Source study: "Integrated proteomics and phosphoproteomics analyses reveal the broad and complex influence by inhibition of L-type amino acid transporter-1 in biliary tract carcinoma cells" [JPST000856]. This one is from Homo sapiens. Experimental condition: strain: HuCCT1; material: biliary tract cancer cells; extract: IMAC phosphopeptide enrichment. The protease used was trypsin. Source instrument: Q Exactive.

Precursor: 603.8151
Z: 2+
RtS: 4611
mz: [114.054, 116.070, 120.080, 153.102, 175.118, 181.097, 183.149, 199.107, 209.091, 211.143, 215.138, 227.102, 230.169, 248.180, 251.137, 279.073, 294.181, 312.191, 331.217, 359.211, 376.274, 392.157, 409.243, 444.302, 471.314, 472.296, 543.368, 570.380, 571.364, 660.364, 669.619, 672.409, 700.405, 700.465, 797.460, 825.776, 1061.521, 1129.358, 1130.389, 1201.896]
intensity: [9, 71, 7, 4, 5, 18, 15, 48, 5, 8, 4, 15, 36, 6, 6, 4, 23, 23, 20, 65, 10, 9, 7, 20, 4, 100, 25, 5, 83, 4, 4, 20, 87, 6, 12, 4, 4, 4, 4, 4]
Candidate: (+229.16)-ELVEPLT(+79.97)P
Match probability: 99%
Chemical formula: C49[13C]4H89N9[15N]O19P | Calculated mass: 1205.6148 Da | Precursor mass error: +0.7 ppm | Intensity explained: 83% | Cleavages seen: 6 of 7 | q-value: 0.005 | Termini: one end was not made by the enzyme
Ion assignments:
mz,ion
472.296,b2
700.405,b4
571.364,b3
116.070,y1
359.211,b1
199.107,y2-H3PO4
230.169,whole tag
543.368,a3
312.191,y3-H3PO4
444.302,a2
331.217,a1
672.409,a4
227.102,internal-EP
183.149,internal-PL-CO
797.460,b5
392.157,y3-H2O
211.143,internal-PL
409.243,y4-H3PO4
209.091,internal-EP-H2O
279.073,y2-H2O